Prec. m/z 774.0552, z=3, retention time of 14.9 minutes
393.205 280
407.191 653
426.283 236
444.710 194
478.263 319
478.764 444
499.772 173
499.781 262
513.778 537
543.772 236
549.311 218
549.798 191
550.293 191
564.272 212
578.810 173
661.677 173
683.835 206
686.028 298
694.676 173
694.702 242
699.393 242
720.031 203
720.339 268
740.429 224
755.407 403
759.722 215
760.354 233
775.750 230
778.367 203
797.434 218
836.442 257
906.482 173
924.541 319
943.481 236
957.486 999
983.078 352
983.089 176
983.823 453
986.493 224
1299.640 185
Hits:
1) AVVRASGGWAAASDSRKGGEPAGY (90%)
Cleavages seen: 6 of 23
From protein: Glutathione hydrolase 1 proenzyme (Ggt1, Q60928)
Fragment annotation:
mz,ion
407.191,y4
778.367,y8
426.283,b4
478.263,b10++
513.778,b11++
1299.640,b14
957.486,b20++
760.354,y8-H2O

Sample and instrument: Derived from Mus musculus. Conditions of this sample: material: kidney; extract: endogenous peptide extract. The samples were not digested with a protease. Acquisition instrument: timsTOF HT.